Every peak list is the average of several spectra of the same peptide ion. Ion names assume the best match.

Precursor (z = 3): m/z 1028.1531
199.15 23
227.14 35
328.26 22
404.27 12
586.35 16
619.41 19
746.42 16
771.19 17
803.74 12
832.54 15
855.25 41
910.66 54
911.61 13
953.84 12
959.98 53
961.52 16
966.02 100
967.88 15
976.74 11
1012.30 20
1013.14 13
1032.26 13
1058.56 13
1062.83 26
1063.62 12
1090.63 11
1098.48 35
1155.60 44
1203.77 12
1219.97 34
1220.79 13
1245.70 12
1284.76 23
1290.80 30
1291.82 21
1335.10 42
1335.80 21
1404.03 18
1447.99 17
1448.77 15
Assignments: 404.27 y4, 619.41 y6, 746.42 a7, 771.19 y14^2, 832.54 y8, 855.25 y16^2, 961.52 y9, 976.74 y18^2, 1012.30 y19^2, 1062.83 y20^2, 1090.63 y10, 1098.48 y21^2, 1203.77 y11, 1219.97 y23^2, 1290.80 y12, 1291.82 y12 iso1, 1335.10 y25^2, 1404.03 y13, 1447.99 y27^2
ID: STPETEENATADQPAHLSLEENVSQTGVK
Assignment confidence: 0.99
Not ruled out: none
PTMs: none; Calculated mass: 3081.4374 Da; Matched intensity: 44%; Bond coverage: 17 of 28; Order not fixed by the main ion series: S1-T2, P3-E4, T5-E6, E7-N8, D12-Q13, P14-A15, N22-V23, S24-Q25, T26-K29

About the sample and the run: Sample origin: Zea mays. Fragmentation used: HCD. MS2 resolution: low (0.5 m/z tolerance).